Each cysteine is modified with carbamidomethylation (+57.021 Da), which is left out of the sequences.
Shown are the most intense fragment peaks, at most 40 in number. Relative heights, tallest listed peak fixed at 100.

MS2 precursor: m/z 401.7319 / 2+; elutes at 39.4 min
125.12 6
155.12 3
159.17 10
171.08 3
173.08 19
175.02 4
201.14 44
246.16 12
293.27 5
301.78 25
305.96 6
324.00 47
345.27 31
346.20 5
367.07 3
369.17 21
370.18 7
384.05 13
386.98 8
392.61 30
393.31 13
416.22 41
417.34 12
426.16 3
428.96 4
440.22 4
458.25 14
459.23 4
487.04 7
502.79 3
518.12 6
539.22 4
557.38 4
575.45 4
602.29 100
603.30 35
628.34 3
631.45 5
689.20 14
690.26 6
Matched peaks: 159.17 imm. W, 173.08 a2, 175.02 y1, 201.14 b2, 246.16 y2, 301.78 y5 2+, 345.27 y3, 369.17 b3-H2O, 392.61 p-H2O 2+, 416.22 y4, 417.34 y4 iso1, 440.22 b4-H2O, 458.25 b4, 459.23 b4 iso1, 539.22 b5-H2O, 557.38 b5, 602.29 y5, 603.30 y5 iso1, 628.34 b6
Candidate: LSWAVAR
Assignment confidence: confident, 99%
Close rivals: none in contention
Cleavages seen: 5 of 6 | Residues whose order the peaks leave open: L1-S2

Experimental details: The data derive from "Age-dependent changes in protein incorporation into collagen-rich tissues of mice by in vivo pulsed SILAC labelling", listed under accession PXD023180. The analysed material came from Mus musculus. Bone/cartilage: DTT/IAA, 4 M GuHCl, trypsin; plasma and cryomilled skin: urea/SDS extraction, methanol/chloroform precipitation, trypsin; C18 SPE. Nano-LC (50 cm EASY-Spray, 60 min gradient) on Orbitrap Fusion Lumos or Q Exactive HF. Recorded for this sample: treatment: pulsed SILAC heavy lysine diet. The protease used was trypsin. The technique used to fragment the peptides was CID. The fragment scans are low resolution (about ±0.5 m/z).